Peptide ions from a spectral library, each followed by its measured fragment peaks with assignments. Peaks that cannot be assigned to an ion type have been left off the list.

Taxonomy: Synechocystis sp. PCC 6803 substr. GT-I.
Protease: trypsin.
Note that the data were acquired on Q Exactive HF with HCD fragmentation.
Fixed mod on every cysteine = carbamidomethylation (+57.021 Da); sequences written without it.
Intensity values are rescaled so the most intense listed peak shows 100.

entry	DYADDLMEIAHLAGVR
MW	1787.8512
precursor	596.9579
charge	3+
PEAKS
[136.076, 18.8] imm. Y
[175.119, 6.1] y1
[251.103, 100.0] a2
[261.090, 7.6] b2-H2O
[279.098, 21.4] b2
[302.098, 13.8] internal ADD
[326.697, 2.0] y6^2
[331.208, 2.1] y3
[344.145, 6.8] internal DDL
[350.135, 1.8] b3
[374.174, 1.7] internal LME
[402.246, 10.1] y4
[415.182, 4.8] internal ADDL
[418.759, 1.8] y8^2
[474.273, 2.1] y9-H2O^2
[475.185, 1.3] internal DDLM
[483.280, 5.9] y9^2
[515.330, 8.3] y5
[548.800, 10.6] y10^2
[605.342, 1.9] y11^2
[652.389, 16.5] y6
[662.858, 3.7] y12^2
[675.265, 1.8] b6-H2O
[711.361, 1.2] y13-H2O^2
[720.369, 11.9] y13^2
[723.426, 29.8] y7
[755.887, 12.9] y14^2
[836.511, 17.9] y8
[965.552, 19.5] y9
[1096.592, 12.7] y10
//
Confidence: 99%

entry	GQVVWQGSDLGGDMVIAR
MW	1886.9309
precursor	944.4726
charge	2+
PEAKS
[159.092, 10.4] imm. W
[169.061, 7.2] b2-NH3
[171.149, 3.7] internal VV-CO
[175.119, 6.8] y1
[186.087, 59.0] b2
[199.144, 4.2] internal VV
[246.156, 9.8] y2
[257.161, 2.8] a3
[285.156, 90.8] b3
[315.146, 9.1] internal WQ
[356.230, 8.6] a4
[359.240, 12.0] y3
[367.198, 3.3] b4-NH3
[372.167, 4.9] internal WQG
[384.224, 23.9] b4
[414.213, 2.7] internal VWQ
[458.309, 3.5] y4
[471.235, 7.3] internal VWQG
[542.310, 6.6] a5
[570.303, 14.2] b5
[589.349, 15.9] y5
[650.820, 2.9] y13-H2O^2
[659.821, 2.9] y13^2
[681.334, 3.0] b6-NH3
[698.363, 5.4] b6
[744.354, 3.5] y14-NH3^2
[752.865, 6.5] y14^2
[755.384, 2.6] b7
[761.397, 8.5] y7
[818.419, 34.5] y8
[931.503, 27.1] y9
[1046.530, 13.2] y10
[1133.562, 20.2] y11
[1172.572, 2.9] y12-H2O
[1190.584, 100.0] y12
[1300.632, 8.3] y13-H2O
[1301.618, 25.4] y13-NH3
[1318.643, 43.1] y13
[1487.704, 2.3] y14-NH3
[1504.722, 76.7] y14
[1603.789, 17.2] y15
[1702.853, 2.5] y16
//
Confidence: 99%

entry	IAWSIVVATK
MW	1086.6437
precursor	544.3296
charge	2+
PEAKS
[86.097, 100.0] imm. L/I
[147.113, 6.8] y1
[157.134, 38.2] a2
[159.092, 39.0] imm. W
[185.128, 24.5] b2
[319.197, 11.4] y3
[418.267, 7.5] y4
[517.336, 7.3] y5
[630.417, 10.1] y6
[717.450, 35.9] y7
[903.533, 27.9] y8
//
Confidence: 99%

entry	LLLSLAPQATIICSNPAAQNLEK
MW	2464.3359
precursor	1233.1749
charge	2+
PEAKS
[199.181, 4.0] a2
[201.123, 2.8] internal LS
[226.119, 5.9] internal PQ
[227.175, 11.0] b2
[254.150, 2.6] internal SLA-H2O
[272.160, 4.5] internal SLA
[296.197, 11.2] internal LLS-H2O
[297.156, 8.9] internal APQ
[314.207, 4.7] internal LLS
[340.260, 4.3] b3
[385.244, 16.0] internal LSLA
[398.203, 4.3] internal PQAT
[409.281, 15.4] b4-H2O
[427.292, 9.4] b4
[503.282, 6.1] y4
[511.287, 5.4] internal PQATI
[512.380, 3.8] a5
[522.366, 4.8] b5-H2O
[540.374, 4.4] b5
[583.418, 4.7] a6
[593.403, 8.2] b6-H2O
[611.413, 8.2] b6
[624.374, 5.9] internal PQATII
[631.341, 6.2] y5
[702.377, 7.3] y6
[853.436, 3.2] y8-NH3
[870.467, 27.4] y8
[919.460, 2.9] y17-NH3^2
[927.972, 18.8] y17^2
[963.491, 3.6] y18^2
[984.512, 6.0] y9
[1071.544, 9.3] y10
[1103.683, 2.8] b11-H2O
[1231.573, 26.5] y11
[1344.658, 31.1] y12
[1457.743, 10.8] y13
[1558.789, 17.8] y14
[1629.828, 11.0] y15
[1757.885, 3.4] y16
[1836.924, 4.2] y17-H2O
[1837.920, 8.3] y17-NH3
[1854.939, 100.0] y17
[1925.975, 15.6] y18
//
Confidence: 99%

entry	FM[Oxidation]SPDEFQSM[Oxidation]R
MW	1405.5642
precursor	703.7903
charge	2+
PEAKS
[101.071, 7.8] imm. Q
[120.081, 73.8] imm. F
[175.119, 28.8] y1
[231.113, 32.8] b2-CH4SO
[295.111, 100.0] b2
[318.145, 24.0] b3-CH4SO
[382.143, 40.8] b3
[409.187, 9.1] y3
[429.163, 6.8] internal SPDE
[473.244, 9.1] y4-CH4SO
[513.222, 12.5] y8^2
[537.244, 11.9] y4
[620.316, 7.1] y5-CH4SO
[671.794, 7.2] parent-CH4SO^2
[684.314, 24.9] y5
[813.357, 13.4] y6
[928.389, 10.5] y7
[961.438, 89.7] y8-CH4SO
[1025.432, 86.3] y8
[1048.469, 84.6] y9-CH4SO
[1112.467, 82.8] y9
//
Confidence: 99%